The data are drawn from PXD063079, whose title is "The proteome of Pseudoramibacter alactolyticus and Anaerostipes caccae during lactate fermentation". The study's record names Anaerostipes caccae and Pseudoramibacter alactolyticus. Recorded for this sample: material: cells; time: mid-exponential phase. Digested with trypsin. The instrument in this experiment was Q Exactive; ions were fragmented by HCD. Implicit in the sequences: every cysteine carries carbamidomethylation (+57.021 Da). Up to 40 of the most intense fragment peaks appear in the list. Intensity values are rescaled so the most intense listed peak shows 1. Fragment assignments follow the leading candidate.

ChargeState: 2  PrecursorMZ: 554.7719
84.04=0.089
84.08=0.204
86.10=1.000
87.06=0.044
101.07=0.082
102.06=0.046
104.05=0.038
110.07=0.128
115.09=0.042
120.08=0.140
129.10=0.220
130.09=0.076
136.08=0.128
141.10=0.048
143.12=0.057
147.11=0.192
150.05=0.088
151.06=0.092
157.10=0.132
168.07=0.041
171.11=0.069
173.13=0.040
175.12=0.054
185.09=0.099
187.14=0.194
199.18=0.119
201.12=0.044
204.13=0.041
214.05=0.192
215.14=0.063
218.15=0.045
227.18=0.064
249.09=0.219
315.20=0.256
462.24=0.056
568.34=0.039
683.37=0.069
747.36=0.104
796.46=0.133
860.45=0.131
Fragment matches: y1 147.11, y2 218.15, y3 315.20, y4 462.24, y7 747.36, y8 860.45, b2 249.09, y1-18 129.10, y1-17 130.09, y2-17 201.12, y6-64 568.34, y7-64 683.37, y8-64 796.46, b2-64 185.09, internal AV-28 143.12, internal AV 171.11, immonium K-17 84.08, immonium L/I 86.10, immonium M 104.05
Assignment: TM(ox)LDAVM(ox)PAK - high
Mods: oxidation on M2 and oxidation on M7
Molecular formula: C46H81N11O16S2
Theoretical neutral mass: 1107.5304 Da
Error: -1.1 ppm
Explained intensity: 62%
Cleavages seen: 6 of 9
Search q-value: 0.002
Organism: Pseudoramibacter alactolyticus
Neutral mass: 1107.529 Da